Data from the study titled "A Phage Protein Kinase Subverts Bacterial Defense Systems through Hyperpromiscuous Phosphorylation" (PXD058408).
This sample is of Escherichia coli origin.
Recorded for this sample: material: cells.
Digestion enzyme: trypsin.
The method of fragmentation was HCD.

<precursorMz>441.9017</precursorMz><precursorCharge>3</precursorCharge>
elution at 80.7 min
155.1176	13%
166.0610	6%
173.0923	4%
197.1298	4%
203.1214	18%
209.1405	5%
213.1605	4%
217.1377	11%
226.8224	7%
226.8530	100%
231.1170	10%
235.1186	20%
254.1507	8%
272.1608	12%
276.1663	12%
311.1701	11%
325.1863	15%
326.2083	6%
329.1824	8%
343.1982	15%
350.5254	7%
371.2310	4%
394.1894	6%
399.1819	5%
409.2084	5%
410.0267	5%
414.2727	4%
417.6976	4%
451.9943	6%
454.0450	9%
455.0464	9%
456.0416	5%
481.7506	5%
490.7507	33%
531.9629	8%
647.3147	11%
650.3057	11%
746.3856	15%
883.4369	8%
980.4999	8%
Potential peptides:
1) VMIPHVTHFDK, probability 99%
Monoisotopic mass: 1322.6805 Da
Matched intensity: 25%
Backbone bonds with an ion: 6 of 10
Specificity: one end was not made by the enzyme
Residues the ladder does not order: V1-M2, T7-H8, F9-K11
Annotated peaks:
a2	203.1214
b2	231.1170
y3	409.2084
y8-H2O++	481.7506
y8++	490.7507
y5	647.3147
y6	746.3856
y7	883.4369
y8	980.4999